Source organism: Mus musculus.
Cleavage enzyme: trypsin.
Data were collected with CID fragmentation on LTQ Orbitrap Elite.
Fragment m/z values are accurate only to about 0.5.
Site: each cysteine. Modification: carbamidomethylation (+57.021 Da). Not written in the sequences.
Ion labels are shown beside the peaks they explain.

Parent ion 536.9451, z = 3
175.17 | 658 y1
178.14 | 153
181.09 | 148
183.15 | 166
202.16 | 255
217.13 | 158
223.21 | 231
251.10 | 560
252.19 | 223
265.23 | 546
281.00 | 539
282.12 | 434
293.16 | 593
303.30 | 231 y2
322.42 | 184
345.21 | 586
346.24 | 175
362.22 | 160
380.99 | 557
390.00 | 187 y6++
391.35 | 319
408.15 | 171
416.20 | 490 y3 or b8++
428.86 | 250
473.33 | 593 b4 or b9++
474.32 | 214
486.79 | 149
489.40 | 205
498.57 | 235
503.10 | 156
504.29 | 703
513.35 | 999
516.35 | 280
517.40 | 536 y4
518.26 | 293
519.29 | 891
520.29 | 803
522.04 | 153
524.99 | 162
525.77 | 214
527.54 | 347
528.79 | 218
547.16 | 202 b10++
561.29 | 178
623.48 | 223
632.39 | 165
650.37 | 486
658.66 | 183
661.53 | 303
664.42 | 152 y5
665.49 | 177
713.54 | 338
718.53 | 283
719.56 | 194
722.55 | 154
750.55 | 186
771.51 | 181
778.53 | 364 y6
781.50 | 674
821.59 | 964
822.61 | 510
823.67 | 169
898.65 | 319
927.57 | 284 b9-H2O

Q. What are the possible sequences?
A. IKACTGSLNM[Oxidation]TLQR - very high, 99%

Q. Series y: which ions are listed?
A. y1, y2, y4, y5 and y6.

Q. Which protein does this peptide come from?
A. PDZ and LIM domain protein 5 (Pdlim5, Q8CI51), residues 70 to 83.